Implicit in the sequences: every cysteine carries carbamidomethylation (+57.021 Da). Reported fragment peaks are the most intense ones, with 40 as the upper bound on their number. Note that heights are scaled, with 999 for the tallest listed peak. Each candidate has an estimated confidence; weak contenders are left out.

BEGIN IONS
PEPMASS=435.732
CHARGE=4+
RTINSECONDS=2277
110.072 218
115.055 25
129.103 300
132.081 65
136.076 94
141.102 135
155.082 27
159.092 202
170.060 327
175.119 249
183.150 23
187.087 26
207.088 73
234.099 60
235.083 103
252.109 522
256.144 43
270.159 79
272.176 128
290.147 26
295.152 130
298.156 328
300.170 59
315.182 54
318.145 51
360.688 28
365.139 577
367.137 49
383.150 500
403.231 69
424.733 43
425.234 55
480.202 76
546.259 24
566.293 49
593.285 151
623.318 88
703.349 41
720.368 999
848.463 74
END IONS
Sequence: HNMPLIWKPGYLDR [secure]
Mods: none
Formula: C81H122N22O19S
Intensity explained: 72%
Cleavages seen: 11 of 13
Protein match: Small ribosomal subunit protein mS27 (MRPS27, Q92552)
Residues: 245-258
Observed mass: 1738.899 Da
Fragment assignments: imm(H) = 110.072, imm(Y) = 136.076, internal PG = 155.082, imm(W) = 159.092, y1 = 175.119, b2-H2O = 234.099, b2-NH3 = 235.083, b2 = 252.109, internal IW-CO = 272.176, y2 = 290.147, internal IW = 300.170, internal WK = 315.182, internal PGY = 318.145, y6^2 = 360.688, b3-H2O = 365.139, b3 = 383.150, y3 = 403.231, y7^2 = 424.733, b4 = 480.202, internal PGYLD = 546.259, y4 = 566.293, b5 = 593.285, y5 = 623.318, y6 = 720.368, y7 = 848.463

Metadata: Material from Homo sapiens was analysed. Which fragmentation method? HCD.